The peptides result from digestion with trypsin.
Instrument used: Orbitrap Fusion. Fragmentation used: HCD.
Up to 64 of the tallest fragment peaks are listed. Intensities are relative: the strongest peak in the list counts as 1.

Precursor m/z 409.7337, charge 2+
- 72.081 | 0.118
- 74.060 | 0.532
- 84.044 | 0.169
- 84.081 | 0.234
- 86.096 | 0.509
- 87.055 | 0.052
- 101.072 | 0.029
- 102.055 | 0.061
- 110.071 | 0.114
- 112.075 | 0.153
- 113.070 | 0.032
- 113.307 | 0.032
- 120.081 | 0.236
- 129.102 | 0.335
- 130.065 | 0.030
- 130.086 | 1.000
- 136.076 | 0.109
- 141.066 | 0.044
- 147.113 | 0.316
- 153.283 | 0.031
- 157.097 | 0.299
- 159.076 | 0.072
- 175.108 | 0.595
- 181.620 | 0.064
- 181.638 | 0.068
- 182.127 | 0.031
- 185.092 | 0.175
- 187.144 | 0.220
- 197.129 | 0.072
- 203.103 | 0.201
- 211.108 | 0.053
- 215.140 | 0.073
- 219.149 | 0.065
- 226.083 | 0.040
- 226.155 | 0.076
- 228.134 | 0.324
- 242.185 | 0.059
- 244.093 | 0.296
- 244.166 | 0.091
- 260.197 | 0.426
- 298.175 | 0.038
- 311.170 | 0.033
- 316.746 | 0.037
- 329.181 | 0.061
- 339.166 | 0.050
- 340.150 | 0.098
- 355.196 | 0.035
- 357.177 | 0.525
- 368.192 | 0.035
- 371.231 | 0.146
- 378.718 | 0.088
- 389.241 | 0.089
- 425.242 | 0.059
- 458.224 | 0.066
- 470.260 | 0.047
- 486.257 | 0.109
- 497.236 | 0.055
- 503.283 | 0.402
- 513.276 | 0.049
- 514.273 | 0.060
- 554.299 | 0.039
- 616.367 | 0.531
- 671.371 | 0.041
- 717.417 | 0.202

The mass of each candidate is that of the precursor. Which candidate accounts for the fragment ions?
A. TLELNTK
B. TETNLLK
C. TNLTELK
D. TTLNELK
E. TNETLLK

Answer: D
b and y ions matched: 3 for A, 4 for B, 5 for C, 7 for D and 3 for E.

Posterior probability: 99%
Fragment matches: {"130.09": "y1-NH3", "175.11": "a2", "74.06": "a1", "616.37": "y5", "357.18": "internal-LNE", "86.10": "immonium L/I", "260.20": "y2", "503.28": "y4", "129.10": "y1-H2O", "228.13": "internal-LN", "147.11": "y1", "244.09": "internal-NE", "84.08": "immonium K-NH3", "187.14": "internal-TL-CO", "717.42": "y6", "203.10": "b2", "185.09": "b2-H2O", "84.04": "immonium E-H2O", "371.23": "y3-H2O", "486.26": "y4-NH3", "389.24": "y3", "215.14": "internal-TL", "197.13": "internal-TL-H2O", "458.22": "internal-TLNE", "102.06": "immonium E", "329.18": "internal-TLN", "242.19": "y2-H2O", "87.06": "immonium N", "339.17": "internal-LNE-H2O", "470.26": "internal-LNEL", "226.08": "internal-NE-H2O", "298.18": "b3-H2O", "311.17": "internal-TLN-H2O"}